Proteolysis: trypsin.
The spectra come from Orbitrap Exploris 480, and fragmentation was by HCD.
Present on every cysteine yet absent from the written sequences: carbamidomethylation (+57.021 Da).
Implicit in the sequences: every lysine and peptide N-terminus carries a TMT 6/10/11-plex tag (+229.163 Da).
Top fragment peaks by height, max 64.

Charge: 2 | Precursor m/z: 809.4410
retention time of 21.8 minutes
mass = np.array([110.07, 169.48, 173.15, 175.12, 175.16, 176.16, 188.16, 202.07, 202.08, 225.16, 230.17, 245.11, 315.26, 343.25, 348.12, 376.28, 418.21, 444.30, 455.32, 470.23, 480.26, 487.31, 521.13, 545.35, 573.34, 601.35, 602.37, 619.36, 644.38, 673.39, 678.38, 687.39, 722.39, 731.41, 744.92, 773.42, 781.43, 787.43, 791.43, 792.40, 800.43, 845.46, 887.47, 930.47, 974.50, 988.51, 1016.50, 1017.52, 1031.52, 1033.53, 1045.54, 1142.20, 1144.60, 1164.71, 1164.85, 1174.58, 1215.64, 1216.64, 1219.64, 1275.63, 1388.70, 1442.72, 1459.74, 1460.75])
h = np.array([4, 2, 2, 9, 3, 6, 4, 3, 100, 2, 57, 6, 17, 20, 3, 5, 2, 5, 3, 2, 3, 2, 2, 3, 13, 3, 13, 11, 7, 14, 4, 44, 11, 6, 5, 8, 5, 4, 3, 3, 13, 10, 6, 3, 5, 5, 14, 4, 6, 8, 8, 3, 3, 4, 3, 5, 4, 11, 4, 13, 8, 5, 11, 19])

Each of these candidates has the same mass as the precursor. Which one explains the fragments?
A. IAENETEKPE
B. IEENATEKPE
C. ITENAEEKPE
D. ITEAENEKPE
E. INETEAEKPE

D: ITEAENEKPE.

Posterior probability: 99%
Identified fragments: cleaved tag = 230.17 | y2+ = 245.11 | a1+ = 315.26 | b1+ = 343.25 | b2+ = 444.30 | a3+ = 545.35 | b3+ = 573.34 | NEK internal = 601.35 | y3+ = 602.37 | b4+ = 644.38 | b8-H2O++ = 678.38 | b8++ = 687.39 | y4+ = 731.41 | b5+ = 773.42 | p-H2O++ = 800.43 | y5+ = 845.46 | b6+ = 887.47 | y6+ = 974.50 | a7+ = 988.51 | b7+ = 1016.50 | y7+ = 1045.54 | y8+ = 1174.58 | y9+ = 1275.63